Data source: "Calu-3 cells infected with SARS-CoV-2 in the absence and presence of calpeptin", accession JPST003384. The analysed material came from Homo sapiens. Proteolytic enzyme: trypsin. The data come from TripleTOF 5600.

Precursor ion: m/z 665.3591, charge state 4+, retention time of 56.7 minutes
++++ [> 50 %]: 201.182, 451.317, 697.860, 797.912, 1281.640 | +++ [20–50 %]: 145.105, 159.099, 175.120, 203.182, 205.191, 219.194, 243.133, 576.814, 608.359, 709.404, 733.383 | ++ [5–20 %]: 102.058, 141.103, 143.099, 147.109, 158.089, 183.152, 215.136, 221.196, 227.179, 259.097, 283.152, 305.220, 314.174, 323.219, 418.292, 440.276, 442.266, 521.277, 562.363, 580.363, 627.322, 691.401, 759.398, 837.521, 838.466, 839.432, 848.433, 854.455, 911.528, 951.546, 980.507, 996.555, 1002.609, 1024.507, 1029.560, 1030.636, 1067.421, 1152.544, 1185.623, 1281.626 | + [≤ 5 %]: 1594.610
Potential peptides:
  [+304.2054]-RFEETGQELAELLEEEK[+304.2054] (99%)
Modifications: an iTRAQ 8-plex tag on the N-terminus and an iTRAQ 8-plex tag on K17
Elemental formula: C102[13C]14H188N28[15N]2O40
Calculated monoisotopic mass: 2657.4009 Da
Mass error: +2.4 ppm
Bond coverage: 8 of 16
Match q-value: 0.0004
From protein: ADP-ribosylation factor-like protein 3 (ARL3, P36405)
Species: Homo sapiens
Fragment annotation: {"int. ELA": 314.174, "y1+": 451.317, "y2+": 580.363, "y3-H2O+": 691.401, "b9++": 697.860, "y3+": 709.404, "b10++": 733.383, "b11++": 797.912, "b12++": 854.455, "y5+": 951.546, "b8+": 1281.640}